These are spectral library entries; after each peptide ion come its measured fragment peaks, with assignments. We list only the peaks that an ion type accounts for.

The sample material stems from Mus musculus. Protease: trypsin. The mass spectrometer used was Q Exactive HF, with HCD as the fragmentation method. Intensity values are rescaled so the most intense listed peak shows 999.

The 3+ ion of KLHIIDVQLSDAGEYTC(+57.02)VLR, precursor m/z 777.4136
{1383.654, 130} y12+
{1270.574, 507} y11+
{1262.697, 68} b11+
{1252.551, 58} y11-H2O+
{1183.538, 331} y10+
{1068.512, 462} y9+
{1060.646, 82} b9+
{997.476, 999} y8+
{979.477, 74} y8-H2O+
{947.566, 440} b8+
{940.459, 277} y7+
{930.534, 39} b8-NH3+
{819.510, 226} b7+
{811.412, 601} y6+
{720.445, 146} b6+
{667.379, 48} b12++
{648.350, 363} y5+
{631.857, 70} b11++
{622.853, 60} b11-H2O++
{605.415, 121} b5+
{547.302, 188} y4+
{530.829, 114} b9++
{492.329, 117} b4+
{474.286, 269} b8++
{465.774, 77} b8-NH3++
{464.333, 41} a4+
{456.246, 67} int. IDVQ
{444.207, 41} int. QLSD
{410.257, 99} b7++
{387.270, 73} y3+
{379.245, 73} b3+
{364.233, 42} int. LHI
{360.723, 61} b6++
{343.161, 79} int. DVQ
{316.150, 47} int. LSD
{288.203, 106} y2+
{274.104, 46} int. SDA
{258.109, 44} int. AGE
{251.150, 91} int. LH
{242.185, 40} b2+
{242.150, 45} int. QL
{240.097, 44} int. AGE-H2O
{228.135, 87} int. VQ
{214.155, 50} int. QL-CO
{203.066, 39} int. SD
{187.071, 59} int. DA
{175.119, 181} y1+
Conf.: 99%